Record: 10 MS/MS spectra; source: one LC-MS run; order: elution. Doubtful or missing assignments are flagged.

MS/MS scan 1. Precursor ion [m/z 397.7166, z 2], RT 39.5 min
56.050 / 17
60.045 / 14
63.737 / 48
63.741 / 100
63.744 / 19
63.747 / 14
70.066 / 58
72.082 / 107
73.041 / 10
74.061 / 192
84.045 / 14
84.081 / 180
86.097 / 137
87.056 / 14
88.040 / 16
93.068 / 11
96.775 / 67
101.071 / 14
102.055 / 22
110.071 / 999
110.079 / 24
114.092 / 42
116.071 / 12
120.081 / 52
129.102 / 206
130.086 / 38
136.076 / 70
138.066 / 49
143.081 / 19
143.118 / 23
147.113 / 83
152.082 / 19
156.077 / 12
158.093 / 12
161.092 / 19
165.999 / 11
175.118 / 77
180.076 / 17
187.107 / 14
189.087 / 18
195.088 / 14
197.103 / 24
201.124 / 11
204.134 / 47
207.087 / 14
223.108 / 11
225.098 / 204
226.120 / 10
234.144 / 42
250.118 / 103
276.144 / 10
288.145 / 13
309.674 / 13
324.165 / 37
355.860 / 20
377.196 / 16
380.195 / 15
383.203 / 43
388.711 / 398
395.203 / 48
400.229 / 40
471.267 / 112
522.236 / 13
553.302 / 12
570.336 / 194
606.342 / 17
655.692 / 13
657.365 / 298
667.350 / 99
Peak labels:
175.118	y1 +R
400.229	y3 +PQ
471.267	y4 +A
570.336	y5 +V
657.365	y6 +S
225.098	b2 +HS
324.165	b3 +V
395.203	b4 +A
158.093	y1-NH3
383.203	y3-NH3
553.302	y5-NH3
207.087	b2-H2O
377.196	b4-H2O
197.103	a2
388.711	parent-H2O 2+
187.107	int(SV)
226.120	int(PQ)
60.045	immonium S
70.066	immonium P
72.082	immonium V
84.045	immonium Q-NH3
101.071	immonium Q
110.071	immonium H
Candidate peptides:
1) HSVAPQR | 98%
Precursor error: -1.1 ppm
Bonds covered: 5 of 6
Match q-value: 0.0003

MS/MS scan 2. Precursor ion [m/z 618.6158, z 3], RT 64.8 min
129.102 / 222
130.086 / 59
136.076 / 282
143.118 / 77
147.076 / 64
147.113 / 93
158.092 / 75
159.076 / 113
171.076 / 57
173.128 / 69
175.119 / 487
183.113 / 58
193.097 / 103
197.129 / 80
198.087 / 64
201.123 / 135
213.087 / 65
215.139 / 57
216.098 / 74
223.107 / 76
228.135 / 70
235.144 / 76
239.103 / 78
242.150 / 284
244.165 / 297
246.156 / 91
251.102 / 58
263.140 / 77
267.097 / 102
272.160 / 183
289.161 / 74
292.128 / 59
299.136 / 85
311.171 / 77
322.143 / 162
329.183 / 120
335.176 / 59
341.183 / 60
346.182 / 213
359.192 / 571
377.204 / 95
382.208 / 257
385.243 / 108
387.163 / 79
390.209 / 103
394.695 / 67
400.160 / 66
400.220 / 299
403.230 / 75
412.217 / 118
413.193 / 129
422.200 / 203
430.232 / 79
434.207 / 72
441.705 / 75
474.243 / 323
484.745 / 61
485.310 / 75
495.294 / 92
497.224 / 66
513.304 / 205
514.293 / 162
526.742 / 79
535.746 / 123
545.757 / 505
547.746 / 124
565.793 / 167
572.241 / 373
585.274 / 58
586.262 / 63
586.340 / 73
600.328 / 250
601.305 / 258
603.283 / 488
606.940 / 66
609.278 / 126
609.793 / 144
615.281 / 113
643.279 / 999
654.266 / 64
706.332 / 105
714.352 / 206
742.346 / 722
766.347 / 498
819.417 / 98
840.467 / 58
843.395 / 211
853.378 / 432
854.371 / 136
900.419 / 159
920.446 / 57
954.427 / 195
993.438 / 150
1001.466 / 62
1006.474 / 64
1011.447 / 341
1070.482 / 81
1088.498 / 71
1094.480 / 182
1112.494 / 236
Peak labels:
175.119	y1 +R
289.161	y2 +N
346.182	y3 +G
474.243	y4 +Q
603.283	y5 +E
766.347	y6 +Y
853.378	y7 +S
954.427	y8 +T
1011.447	y9 +G
1112.494	y10 +T
387.163	b3 +RDD
572.241	b5 +QG
643.279	b6 +A
322.143	b6 2+
742.346	b7 +V
843.395	b8 +T
422.200	b8 2+
900.419	b9 +G
1001.466	b10 +T
1088.498	b11 +S
158.092	y1-NH3
585.274	y5-H2O
586.262	y5-NH3
993.438	y9-H2O
497.224	y9-H2O 2+
1094.480	y10-H2O
547.746	y10-H2O 2+
413.193	b8-H2O 2+
441.705	b9-H2O 2+
1070.482	b11-H2O
535.746	b11-H2O 2+
615.281	a6
714.352	a7
159.076	int(TG)
173.128	int(VT-CO)
183.113	int(VT-H2O)
201.123	int(VT)
223.107	int(SY-CO)
228.135	int(GAV)
251.102	int(SY)
272.160	int(AVT)
329.183	int(GAVT)
359.192	int(VTGT)
136.076	immonium Y
Candidate peptides:
1) RDDQGAVTGTSYEQGNR | 99%
Precursor error: -2.4 ppm
Bonds covered: 13 of 16
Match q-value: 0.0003

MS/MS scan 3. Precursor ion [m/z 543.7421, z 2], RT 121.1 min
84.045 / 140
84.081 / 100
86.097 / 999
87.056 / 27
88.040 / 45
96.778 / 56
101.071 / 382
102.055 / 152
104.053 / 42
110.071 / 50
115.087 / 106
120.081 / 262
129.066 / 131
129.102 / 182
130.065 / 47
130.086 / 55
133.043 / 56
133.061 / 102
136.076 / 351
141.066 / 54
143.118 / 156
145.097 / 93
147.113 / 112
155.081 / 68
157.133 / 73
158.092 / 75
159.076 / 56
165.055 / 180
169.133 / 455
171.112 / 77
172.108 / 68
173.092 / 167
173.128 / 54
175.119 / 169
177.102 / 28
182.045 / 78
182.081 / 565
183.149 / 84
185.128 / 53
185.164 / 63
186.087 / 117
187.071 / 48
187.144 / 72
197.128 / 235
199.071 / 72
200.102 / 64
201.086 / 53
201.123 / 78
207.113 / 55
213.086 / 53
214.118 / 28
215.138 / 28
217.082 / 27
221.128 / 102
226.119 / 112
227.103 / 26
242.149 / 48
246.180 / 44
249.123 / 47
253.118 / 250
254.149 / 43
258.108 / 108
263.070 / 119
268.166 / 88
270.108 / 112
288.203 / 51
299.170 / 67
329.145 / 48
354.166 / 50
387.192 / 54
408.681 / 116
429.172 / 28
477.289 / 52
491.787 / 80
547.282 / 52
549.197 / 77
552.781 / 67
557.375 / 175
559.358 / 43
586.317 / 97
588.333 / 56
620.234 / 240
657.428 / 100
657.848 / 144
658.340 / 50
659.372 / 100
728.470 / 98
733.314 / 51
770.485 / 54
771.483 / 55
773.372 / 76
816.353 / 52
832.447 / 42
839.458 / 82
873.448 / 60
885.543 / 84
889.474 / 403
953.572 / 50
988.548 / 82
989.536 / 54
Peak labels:
182.081	y1 +Y
253.118	y2 +A
354.166	y3 +T
263.070	b2 +DM[Oxidation]
549.197	b5 +SAQ
620.234	b6 +A
733.314	b7 +L
199.071	b2-CH4SO
816.353	b8-H2O
88.040	a1
84.045	immonium Q-NH3
86.097	immonium L/I
101.071	immonium Q
104.053	immonium M
136.076	immonium Y
Candidate peptides:
1) DM[Oxidation]SAQALTAY | 99%
Precursor error: -0.3 ppm
Bonds covered: 6 of 9
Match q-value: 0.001

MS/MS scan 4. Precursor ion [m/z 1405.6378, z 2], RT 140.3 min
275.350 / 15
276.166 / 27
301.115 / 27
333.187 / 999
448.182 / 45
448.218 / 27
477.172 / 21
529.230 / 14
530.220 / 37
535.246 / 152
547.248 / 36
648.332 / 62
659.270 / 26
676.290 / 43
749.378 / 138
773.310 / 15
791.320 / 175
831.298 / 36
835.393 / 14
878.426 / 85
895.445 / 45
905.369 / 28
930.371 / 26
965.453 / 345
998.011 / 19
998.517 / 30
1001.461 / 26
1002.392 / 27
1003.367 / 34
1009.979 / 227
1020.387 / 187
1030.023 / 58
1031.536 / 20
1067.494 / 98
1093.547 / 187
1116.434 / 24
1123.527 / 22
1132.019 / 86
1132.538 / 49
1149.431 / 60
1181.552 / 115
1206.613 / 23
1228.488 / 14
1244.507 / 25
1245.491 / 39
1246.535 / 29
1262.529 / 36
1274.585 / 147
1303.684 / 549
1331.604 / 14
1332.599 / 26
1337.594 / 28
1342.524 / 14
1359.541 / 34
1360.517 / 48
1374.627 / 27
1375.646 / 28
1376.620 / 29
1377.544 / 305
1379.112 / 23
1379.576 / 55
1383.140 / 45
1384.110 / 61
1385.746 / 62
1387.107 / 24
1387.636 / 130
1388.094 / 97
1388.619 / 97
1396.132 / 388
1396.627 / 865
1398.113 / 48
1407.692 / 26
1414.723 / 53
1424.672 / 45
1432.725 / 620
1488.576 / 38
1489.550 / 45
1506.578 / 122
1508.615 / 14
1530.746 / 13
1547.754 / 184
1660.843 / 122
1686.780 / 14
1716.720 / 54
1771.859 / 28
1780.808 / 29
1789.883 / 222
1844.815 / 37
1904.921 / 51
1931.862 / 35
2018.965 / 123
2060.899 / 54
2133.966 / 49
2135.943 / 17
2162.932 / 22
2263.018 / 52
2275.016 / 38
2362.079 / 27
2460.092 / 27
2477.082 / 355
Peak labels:
276.166	y2 +TR
333.187	y3 +G
448.218	y4 +D
535.246	y5 +S
648.332	y6 +L
749.378	y7 +T
878.426	y8 +E
965.453	y9 +S
1093.547	y10 +K
1206.613	y11 +I
1303.684	y12 +P
1432.725	y13 +E
1547.754	y14 +D
1660.843	y15 +L
1789.883	y16 +E
895.445	y16 2+
1904.921	y17 +D
2018.965	y18 +N
1009.979	y18 2+
2133.966	y19 +D
1067.494	y19 2+
2263.018	y20 +E
1132.019	y20 2+
1274.585	y23 2+ +GEV
1331.604	y24 2+ +N
448.182	b4
547.248	b5 +V
676.290	b6 +E
791.320	b7 +D
905.369	b8 +N
1020.387	b9 +D
1149.431	b10 +E
1262.529	b11 +L
1377.544	b12 +D
1506.578	b13 +E
1716.720	b15 +PI
1844.815	b16 +K
1931.862	b17 +S
2060.899	b18 +E
2275.016	b20 +TL
2362.079	b21 +S
2477.082	b22 +D
1414.723	y13-H2O
1530.746	y14-NH3
1771.859	y16-H2O
1001.461	y18-NH3 2+
530.220	b5-NH3
659.270	b6-NH3
773.310	b7-H2O
1002.392	b9-H2O
1003.367	b9-NH3
1244.507	b11-H2O
1245.491	b11-NH3
1359.541	b12-H2O
1360.517	b12-NH3
1488.576	b13-H2O
1489.550	b13-NH3
2460.092	b22-NH3
1396.132	parent-H2O 2+
1396.627	parent-NH3 2+
301.115	int(NGE)
Candidate peptides:
1) FNGEVEDNDELDEPIKSETLSDGTR picked at isotope +1 | 99%
Bonds covered: 22 of 24
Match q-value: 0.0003

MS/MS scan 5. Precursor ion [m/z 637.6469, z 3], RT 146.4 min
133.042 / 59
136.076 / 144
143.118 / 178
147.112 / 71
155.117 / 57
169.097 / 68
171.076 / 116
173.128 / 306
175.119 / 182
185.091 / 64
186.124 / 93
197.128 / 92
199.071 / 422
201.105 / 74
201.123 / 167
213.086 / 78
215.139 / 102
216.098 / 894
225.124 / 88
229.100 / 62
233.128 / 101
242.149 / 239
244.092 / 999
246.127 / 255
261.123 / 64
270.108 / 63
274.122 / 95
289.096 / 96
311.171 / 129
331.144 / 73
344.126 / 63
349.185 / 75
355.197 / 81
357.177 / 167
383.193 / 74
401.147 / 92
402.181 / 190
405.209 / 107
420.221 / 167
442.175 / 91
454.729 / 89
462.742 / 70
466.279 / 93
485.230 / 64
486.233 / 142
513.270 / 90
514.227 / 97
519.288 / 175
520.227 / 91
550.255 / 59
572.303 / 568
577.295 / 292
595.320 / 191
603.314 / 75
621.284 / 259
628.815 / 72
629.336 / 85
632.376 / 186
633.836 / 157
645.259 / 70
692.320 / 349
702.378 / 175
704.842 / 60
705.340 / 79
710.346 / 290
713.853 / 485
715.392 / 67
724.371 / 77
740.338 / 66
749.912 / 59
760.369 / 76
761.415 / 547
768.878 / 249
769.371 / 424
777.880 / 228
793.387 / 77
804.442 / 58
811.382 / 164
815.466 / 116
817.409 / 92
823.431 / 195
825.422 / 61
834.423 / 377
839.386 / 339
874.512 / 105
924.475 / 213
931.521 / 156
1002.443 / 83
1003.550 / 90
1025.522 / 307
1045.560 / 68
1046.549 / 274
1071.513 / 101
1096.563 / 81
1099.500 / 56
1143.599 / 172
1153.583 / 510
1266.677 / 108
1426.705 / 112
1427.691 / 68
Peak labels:
147.112	y1 +K
466.279	y3 +YR
595.320	y4 +E
710.346	y5 +D
823.431	y6 +L
924.475	y7 +T
462.742	y7 2+
1025.522	y8 +T
513.270	y8 2+
1096.563	y9 +A
1153.583	y10 +G
577.295	y10 2+
1266.677	y11 +I
633.836	y11 2+
1426.705	y12 +C[Carbamidomethyl]
713.853	y12 2+
777.880	y13 2+ +Q
834.423	y14 2+ +L
244.092	b2 +[Carbamidomethyl]-GE
357.177	b3 +L
485.230	b4 +Q
645.259	b5 +C[Carbamidomethyl]
704.842	y12-H2O 2+
705.340	y12-NH3 2+
768.878	y13-H2O 2+
769.371	y13-NH3 2+
825.422	y14-H2O 2+
740.338	b6-H2O
216.098	a2
197.128	int(TL-H2O)
215.139	int(TL)
242.149	int(LQ)
246.127	int(C[Carbamidomethyl]I-CO)
274.122	int(C[Carbamidomethyl]I)
289.096	int(QC[Carbamidomethyl])
331.144	int(C[Carbamidomethyl]IG)
402.181	int(LQC[Carbamidomethyl])
133.042	immonium C(cam)
136.076	immonium Y
Candidate peptides:
1) [Carbamidomethyl]-GELQC[Carbamidomethyl]IGATTLDEYRK | 50%
2) GE[Carbamidomethyl]LQC[Carbamidomethyl]IGATTLDEYRK | 20%
The site of the modification is ambiguous.

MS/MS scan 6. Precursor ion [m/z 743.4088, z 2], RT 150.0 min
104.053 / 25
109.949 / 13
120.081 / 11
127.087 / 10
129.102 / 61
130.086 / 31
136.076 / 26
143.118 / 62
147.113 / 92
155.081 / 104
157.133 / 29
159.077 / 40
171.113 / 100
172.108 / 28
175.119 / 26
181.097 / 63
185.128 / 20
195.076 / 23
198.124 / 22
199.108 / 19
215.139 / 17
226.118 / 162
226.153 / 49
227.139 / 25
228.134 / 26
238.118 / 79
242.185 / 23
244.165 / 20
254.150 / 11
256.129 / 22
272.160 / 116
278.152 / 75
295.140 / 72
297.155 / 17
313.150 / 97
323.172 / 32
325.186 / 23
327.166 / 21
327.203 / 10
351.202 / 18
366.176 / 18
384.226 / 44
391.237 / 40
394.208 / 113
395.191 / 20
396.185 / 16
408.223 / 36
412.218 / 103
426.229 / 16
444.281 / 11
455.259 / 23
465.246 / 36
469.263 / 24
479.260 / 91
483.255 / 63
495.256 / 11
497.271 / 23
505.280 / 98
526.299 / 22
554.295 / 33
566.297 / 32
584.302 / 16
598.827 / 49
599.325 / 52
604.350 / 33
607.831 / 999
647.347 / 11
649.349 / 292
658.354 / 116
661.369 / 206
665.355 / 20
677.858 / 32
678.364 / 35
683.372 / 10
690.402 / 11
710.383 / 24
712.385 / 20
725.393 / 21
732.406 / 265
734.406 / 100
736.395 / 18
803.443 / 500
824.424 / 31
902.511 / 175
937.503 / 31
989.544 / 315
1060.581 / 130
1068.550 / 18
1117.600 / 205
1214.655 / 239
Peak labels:
147.113	y1 +K
278.152	y2 +M
391.237	y3 +L
505.280	y4 +N
604.350	y5 +V
661.369	y6 +G
732.406	y7 +A
803.443	y8 +A
902.511	y9 +V
989.544	y10 +S
1060.581	y11 +A
1117.600	y12 +G
1214.655	y13 +P
607.831	y13 2+
658.354	y14 2+ +T
171.113	b2 +LG
272.160	b3 +T
497.271	b6 +PGA
584.302	b7 +S
683.372	b8 +V
129.102	y1-H2O
130.086	y1-NH3
598.827	y13-H2O 2+
649.349	y14-H2O 2+
677.858	y15-H2O 2+
254.150	b3-H2O
351.202	b4-H2O
408.223	b5-H2O
479.260	b6-H2O
566.297	b7-H2O
665.355	b8-H2O
736.395	b9-H2O
143.118	a2
244.165	a3
734.406	parent-H2O 2+
127.087	int(PG-CO)
155.081	int(PG)
159.077	int(GT)
181.097	int(TP-H2O)
199.108	int(TP)
226.118	int(PGA)
228.134	int(NL)
238.118	int(GTP-H2O)
256.129	int(GTP)
313.150	int(GTPG)
327.166	int(TPGA)
327.203	int(VNL)
384.226	int(GVNL)
412.218	int(PGASV)
483.255	int(PGASVA)
104.053	immonium M
599.325	y13-H2O 2+ 13C
678.364	y15-H2O 2+ 13C
Candidate peptides:
1) LGTPGASVAAGVNLMK | 99%
Precursor error: +0.6 ppm
Bonds covered: 14 of 15
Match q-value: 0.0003

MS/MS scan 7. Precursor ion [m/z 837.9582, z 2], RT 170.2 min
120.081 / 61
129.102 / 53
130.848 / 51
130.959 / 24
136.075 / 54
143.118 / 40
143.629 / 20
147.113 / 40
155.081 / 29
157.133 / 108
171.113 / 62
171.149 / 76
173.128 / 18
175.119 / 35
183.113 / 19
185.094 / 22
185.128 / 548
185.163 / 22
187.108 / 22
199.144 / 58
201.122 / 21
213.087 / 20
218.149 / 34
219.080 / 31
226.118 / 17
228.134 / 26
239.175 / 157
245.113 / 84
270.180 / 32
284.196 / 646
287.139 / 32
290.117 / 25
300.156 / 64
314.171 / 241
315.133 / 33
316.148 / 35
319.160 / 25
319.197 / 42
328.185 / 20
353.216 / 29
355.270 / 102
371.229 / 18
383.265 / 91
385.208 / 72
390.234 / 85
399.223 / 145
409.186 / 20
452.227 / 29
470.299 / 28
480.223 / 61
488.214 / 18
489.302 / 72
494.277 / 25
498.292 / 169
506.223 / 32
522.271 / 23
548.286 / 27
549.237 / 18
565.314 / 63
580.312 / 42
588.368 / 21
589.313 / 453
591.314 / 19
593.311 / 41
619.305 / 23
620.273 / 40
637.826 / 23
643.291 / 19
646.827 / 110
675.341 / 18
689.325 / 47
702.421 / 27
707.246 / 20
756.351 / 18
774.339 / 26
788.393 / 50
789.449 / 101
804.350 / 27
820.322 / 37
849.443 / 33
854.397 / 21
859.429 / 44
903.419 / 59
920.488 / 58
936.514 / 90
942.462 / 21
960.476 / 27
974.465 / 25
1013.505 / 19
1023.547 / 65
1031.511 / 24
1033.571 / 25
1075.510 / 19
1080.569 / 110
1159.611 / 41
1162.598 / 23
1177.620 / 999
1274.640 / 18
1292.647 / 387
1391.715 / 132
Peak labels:
147.113	y1 +K
218.149	y2 +A
319.197	y3 +T
390.234	y4 +A
489.302	y5 +V
588.368	y6 +V
702.421	y7 +N
789.449	y8 +S
936.514	y9 +F
1023.547	y10 +S
1080.569	y11 +G
1177.620	y12 +P
589.313	y12 2+
1292.647	y13 +D
646.827	y13 2+
1391.715	y14 +V
185.128	b2 +LA
284.196	b3 +V
383.265	b4 +V
498.292	b5 +D
129.102	y1-H2O
201.122	y2-NH3
1159.611	y12-H2O
580.312	y12-H2O 2+
1274.640	y13-H2O
637.826	y13-H2O 2+
157.133	a2
355.270	a4
470.299	a5
143.118	int(AV-CO)
155.081	int(PG)
171.113	int(AV)
171.149	int(VV-CO)
185.094	int(DP-CO)
199.144	int(VV)
213.087	int(DP)
270.180	int(AVV)
314.171	int(VVD)
371.229	int(VVAT)
385.208	int(AVVD)
120.081	immonium F
Candidate peptides:
1) LAVVDPGSFSNVVATAK | 99%
Precursor error: +1.8 ppm
Bonds covered: 15 of 16
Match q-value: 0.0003

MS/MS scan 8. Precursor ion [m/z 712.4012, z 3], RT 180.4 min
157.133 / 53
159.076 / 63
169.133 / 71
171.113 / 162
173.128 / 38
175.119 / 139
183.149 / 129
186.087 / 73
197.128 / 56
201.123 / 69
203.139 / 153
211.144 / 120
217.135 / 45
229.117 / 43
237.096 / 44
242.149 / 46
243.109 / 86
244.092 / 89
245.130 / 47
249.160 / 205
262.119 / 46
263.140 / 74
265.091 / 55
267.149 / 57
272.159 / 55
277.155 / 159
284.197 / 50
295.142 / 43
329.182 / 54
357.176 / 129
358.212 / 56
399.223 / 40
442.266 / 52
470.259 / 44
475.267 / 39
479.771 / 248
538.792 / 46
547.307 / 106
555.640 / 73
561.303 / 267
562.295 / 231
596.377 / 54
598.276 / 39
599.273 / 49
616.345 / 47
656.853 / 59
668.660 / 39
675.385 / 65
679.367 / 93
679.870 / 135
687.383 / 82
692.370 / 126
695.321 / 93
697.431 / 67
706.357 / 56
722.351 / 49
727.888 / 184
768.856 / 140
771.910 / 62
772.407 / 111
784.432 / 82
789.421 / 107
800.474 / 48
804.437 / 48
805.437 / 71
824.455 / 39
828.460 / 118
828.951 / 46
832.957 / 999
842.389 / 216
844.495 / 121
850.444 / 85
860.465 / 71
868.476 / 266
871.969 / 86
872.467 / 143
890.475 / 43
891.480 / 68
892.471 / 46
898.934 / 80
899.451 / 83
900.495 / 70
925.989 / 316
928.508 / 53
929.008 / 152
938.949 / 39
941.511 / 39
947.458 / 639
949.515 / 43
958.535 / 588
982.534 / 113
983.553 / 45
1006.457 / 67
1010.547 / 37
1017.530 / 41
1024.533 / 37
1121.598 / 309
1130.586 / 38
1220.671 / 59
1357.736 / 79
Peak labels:
175.119	y1 +R
656.853	y12 2+
692.370	y13 2+ +A
727.888	y14 2+ +A
784.432	y15 2+ +I
832.957	y16 2+ +P
868.476	y17 2+ +A
925.989	y18 2+ +D
982.534	y19 2+ +L
171.113	b2 +GL
284.197	b3 +L
399.223	b4 +D
470.259	b5 +A
442.266	a5
Candidate peptides:
1) GLLDAPIAASGAQLIAPERDR picked at isotope +1 | 90%
Bonds covered: 9 of 20
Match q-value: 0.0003

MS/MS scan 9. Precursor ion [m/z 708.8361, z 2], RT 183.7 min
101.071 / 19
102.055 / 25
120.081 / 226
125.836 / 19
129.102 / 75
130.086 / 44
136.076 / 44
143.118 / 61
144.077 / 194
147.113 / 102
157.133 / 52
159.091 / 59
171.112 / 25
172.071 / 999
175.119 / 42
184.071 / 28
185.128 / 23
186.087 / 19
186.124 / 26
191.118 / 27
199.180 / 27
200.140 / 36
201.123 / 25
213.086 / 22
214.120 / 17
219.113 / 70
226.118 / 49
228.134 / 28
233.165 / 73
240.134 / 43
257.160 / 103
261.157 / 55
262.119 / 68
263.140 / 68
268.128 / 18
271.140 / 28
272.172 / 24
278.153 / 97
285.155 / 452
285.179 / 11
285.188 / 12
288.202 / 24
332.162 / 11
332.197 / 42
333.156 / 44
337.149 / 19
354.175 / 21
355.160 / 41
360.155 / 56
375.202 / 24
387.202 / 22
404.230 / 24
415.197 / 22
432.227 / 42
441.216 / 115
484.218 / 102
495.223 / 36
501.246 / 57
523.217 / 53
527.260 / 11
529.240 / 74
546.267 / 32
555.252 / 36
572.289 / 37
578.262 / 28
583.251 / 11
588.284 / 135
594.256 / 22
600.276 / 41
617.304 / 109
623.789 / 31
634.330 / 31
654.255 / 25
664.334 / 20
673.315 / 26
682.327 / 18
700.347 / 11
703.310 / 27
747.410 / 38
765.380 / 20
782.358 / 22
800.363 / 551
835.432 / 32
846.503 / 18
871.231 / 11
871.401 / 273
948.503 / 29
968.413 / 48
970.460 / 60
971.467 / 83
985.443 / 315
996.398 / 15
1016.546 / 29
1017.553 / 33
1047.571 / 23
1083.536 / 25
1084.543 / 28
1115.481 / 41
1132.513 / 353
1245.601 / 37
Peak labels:
147.113	y1 +K
278.153	y2 +M
441.216	y3 +Y
588.284	y4 +F
703.310	y5 +D
800.363	y6 +P
871.401	y7 +A
985.443	y8 +N
1132.513	y9 +F
1245.601	y10 +L
172.071	b2 +[Carbamidomethyl]-GG
285.155	b3 +L
432.227	b4 +F
546.267	b5 +N
617.304	b6 +A
129.102	y1-H2O
130.086	y1-NH3
782.358	y6-H2O
968.413	y8-NH3
484.218	y8-H2O 2+
1115.481	y9-NH3
529.240	b5-NH3
600.276	b6-NH3
144.077	a2
257.160	a3
404.230	a4
143.118	int(GL-CO)
171.112	int(GL)
186.087	int(NA)
213.086	int(PD)
233.165	int(LF-CO)
261.157	int(LF)
262.119	int(FN)
333.156	int(FNA)
360.155	int(PDF)
375.202	int(LFN)
523.217	int(PDFY)
654.255	int(PDFYM)
120.081	immonium F
136.076	immonium Y
Candidate peptides:
1) [Carbamidomethyl]-GGLFNAPDFYMK | 65%

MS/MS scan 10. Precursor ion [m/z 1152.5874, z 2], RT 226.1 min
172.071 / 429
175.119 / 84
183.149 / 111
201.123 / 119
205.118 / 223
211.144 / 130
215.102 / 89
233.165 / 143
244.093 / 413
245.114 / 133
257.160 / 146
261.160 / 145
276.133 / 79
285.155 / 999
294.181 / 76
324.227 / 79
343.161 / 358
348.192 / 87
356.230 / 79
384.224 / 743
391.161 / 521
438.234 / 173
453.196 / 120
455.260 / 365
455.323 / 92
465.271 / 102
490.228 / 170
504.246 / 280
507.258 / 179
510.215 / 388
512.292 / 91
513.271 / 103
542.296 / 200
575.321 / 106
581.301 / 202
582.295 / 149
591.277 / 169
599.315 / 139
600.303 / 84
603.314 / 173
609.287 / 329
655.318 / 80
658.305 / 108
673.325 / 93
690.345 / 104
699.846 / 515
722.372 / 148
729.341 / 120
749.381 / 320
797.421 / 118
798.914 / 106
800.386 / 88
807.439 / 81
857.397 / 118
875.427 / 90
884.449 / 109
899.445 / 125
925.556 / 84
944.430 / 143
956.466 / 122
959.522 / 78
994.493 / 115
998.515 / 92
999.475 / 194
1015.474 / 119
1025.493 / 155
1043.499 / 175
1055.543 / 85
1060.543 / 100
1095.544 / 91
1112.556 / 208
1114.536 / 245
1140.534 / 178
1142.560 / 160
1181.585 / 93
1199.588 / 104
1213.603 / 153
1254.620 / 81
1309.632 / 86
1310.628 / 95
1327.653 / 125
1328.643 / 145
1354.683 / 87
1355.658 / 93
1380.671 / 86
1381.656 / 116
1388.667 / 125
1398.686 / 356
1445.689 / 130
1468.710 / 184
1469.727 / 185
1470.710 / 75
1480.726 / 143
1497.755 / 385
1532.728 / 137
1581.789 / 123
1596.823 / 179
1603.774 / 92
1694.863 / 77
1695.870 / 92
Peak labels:
205.118	y2 +SV
465.271	y4 +FL
172.071	b2 +[Carbamidomethyl]-GG
285.155	b3 +I
384.224	b4 +V
455.260	b5 +A
542.296	b6 +S
599.315	b7 +G
797.421	b9 +PT
884.449	b10 +S
999.475	b11 +D
1112.556	b12 +L
1199.588	b13 +S
1327.653	b14 +Q
1398.686	b15 +A
1497.755	b16 +V
1596.823	b17 +V
575.321	y5-H2O
690.345	y6-H2O
959.522	y9-H2O
581.301	b7-H2O
1181.585	b13-H2O
1309.632	b14-H2O
1310.628	b14-NH3
1380.671	b15-H2O
1381.656	b15-NH3
1480.726	b16-NH3
257.160	a3
356.230	a4
343.161	int(VDQ)
348.192	int(FLS)
391.161	int(DQF)
490.228	int(VDQF)
504.246	int(DQFL)
Candidate peptides:
1) [Carbamidomethyl]-GGIVASGPTSDLSQAVVDQFLSV | 45%

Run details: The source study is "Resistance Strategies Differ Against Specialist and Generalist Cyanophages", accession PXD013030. Sample conditions: organism: Synechococcus; treatment: cyanophage infection. The proteins underwent trypsin digestion. The instrument was Q Exactive, and the fragmentation method was HCD.